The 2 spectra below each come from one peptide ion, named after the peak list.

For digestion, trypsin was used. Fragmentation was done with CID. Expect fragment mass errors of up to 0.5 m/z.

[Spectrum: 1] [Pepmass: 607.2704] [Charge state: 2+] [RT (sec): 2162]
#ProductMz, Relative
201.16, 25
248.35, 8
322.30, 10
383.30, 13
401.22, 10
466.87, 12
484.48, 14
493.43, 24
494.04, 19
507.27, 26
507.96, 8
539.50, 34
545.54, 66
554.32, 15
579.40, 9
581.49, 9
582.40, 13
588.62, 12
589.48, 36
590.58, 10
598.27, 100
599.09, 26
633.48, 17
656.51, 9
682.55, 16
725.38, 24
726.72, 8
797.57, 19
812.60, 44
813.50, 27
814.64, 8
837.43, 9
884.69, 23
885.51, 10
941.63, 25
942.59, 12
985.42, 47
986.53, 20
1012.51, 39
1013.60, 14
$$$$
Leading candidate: DITSDTSGDFR
Confidence: 95%
Peak assignments: a2 = 201.16; y2 = 322.30; y9++ = 493.43; y5 = 581.49; prec-H2O++ = 598.27; b6 = 633.48; y6 = 682.55; y7 = 797.57; y8 = 884.69; y8 isotope = 885.51; y9 = 985.42; y9 isotope = 986.53

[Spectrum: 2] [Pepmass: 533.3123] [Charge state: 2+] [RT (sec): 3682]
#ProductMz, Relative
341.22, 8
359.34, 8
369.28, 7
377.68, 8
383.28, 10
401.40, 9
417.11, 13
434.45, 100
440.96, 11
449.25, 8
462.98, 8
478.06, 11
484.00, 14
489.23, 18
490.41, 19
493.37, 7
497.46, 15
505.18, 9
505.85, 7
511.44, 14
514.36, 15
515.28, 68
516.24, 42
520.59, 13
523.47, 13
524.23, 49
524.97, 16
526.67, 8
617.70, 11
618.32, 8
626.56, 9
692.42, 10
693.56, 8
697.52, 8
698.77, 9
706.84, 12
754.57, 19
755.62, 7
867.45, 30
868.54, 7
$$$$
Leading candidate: VVLGAHNLSR
Confidence: 90%
Peak assignments: a4 = 341.22; b4 = 369.28; y8++ = 434.45; y9++ = 484.00; y4 = 489.23; prec-H2O++ = 524.23; y5 = 626.56; y6 = 697.52; y7 = 754.57; y7 isotope = 755.62; y8 = 867.45; y8 isotope = 868.54